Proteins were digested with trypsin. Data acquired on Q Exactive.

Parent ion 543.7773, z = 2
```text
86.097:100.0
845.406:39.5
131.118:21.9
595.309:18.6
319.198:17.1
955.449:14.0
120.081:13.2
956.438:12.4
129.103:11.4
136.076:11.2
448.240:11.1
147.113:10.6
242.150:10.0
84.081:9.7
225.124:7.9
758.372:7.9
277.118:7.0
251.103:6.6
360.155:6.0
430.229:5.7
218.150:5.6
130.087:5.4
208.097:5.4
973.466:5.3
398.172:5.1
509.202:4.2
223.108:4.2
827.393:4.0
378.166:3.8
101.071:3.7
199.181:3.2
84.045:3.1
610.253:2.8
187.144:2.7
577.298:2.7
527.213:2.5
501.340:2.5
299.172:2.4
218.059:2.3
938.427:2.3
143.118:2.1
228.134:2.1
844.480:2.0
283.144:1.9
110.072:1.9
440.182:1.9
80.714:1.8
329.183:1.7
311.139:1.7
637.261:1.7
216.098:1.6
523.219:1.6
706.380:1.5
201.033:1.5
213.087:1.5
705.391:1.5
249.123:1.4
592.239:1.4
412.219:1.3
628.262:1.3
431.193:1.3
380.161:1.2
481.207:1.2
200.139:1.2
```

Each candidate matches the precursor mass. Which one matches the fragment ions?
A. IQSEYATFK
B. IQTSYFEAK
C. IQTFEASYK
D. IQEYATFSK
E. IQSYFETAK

Option E, IQSYFETAK. Matched b and y ions: 6 for A, 6 for B, 4 for C, 4 for D and 10 for E.

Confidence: secure, 99%
Fragment annotation:
- 86.097: immonium L/I
- 845.406: y7
- 595.309: y5
- 319.198: y3
- 955.449: y8-H2O
- 120.081: immonium F
- 956.438: y8-NH3
- 129.103: y1-H2O
- 136.076: immonium Y
- 448.240: y4
- 147.113: y1
- 242.150: b2
- 84.081: immonium K-NH3
- 225.124: b2-NH3
- 758.372: y6
- 277.118: internal FE
- 251.103: internal SY
- 360.155: internal FET-H2O
- 430.229: y4-H2O
- 218.150: y2
- 130.087: y1-NH3
- 973.466: y8
- 398.172: internal SYF
- 223.108: internal SY-CO
- 827.393: y7-H2O
- 378.166: internal FET
- 101.071: immonium Q
- 84.045: immonium E-H2O
- 577.298: y5-H2O
- 527.213: internal SYFE
- 283.144: internal YF-CO
- 440.182: internal YFE
- 329.183: b3
- 311.139: internal YF
- 216.098: internal QS
- 249.123: internal FE-CO
- 380.161: internal SYF-H2O
- 200.139: y2-H2O